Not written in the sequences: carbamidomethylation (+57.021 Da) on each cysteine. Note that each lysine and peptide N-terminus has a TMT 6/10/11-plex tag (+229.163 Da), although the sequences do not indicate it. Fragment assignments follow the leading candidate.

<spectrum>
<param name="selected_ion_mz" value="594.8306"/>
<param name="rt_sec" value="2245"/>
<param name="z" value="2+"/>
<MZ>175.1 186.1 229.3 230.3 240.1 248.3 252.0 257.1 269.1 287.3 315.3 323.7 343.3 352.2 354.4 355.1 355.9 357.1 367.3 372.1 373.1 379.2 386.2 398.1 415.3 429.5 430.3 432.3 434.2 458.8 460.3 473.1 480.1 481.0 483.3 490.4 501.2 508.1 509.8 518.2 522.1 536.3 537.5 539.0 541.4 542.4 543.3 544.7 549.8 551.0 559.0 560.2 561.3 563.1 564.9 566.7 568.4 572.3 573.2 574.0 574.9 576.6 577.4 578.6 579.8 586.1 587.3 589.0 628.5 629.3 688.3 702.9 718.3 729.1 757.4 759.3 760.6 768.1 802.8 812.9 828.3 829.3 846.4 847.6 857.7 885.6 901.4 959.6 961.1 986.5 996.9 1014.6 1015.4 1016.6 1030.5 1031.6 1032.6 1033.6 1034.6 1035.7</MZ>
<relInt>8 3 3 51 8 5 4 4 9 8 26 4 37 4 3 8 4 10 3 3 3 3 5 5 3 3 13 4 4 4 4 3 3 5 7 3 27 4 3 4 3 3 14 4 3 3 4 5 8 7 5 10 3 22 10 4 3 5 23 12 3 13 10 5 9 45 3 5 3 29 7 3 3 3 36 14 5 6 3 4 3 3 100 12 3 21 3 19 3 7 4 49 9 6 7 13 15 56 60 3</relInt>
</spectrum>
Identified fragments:
m/z 175.1: y1
m/z 432.3: y3
m/z 560.2: y4
m/z 688.3: y5
m/z 759.3: y6
m/z 846.4: y7
m/z 343.3: b1
m/z 430.3: b2
m/z 501.2: b3
m/z 629.3: b4
m/z 757.4: b5
m/z 885.6: b6
m/z 1014.6: b7
m/z 287.3: y2-NH3
m/z 483.3: b3-H2O
m/z 315.3: a1
m/z 586.1: p-H2O^2
m/z 561.3: y4 13C
m/z 1015.4: b7 13C
Possible peptides:
- ISAQQQER | confident
Mods: only the fixed ones | Molecular formula: C46[13C]4H86N15[15N]O17 | Calculated mass: 1187.6461 Da | Error: +0.4 ppm | Backbone bonds with an ion: 7 of 7 | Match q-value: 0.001 | Protein match: Pre-mRNA-splicing factor SYF2 (PAPYR_4133, A0ABQ8UQC1) | Position in protein: 138-145 | Neutral mass: 1187.647 Da | Stretches of unproven order: none

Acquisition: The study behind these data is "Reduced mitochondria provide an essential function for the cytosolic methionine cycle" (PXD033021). Organism of origin: Paratrimastix pyriformis. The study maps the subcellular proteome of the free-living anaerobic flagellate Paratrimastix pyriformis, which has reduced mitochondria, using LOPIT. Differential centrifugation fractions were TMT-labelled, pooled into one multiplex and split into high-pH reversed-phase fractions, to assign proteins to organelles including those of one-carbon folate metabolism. Experimental condition: material: cells; tmt channels: differential centrifugation subcellular fractions (LOPIT). Protease used: trypsin. Which instrument and fragmentation? Orbitrap Fusion and CID. Low-resolution MS/MS; allow 0.5 m/z on fragment masses.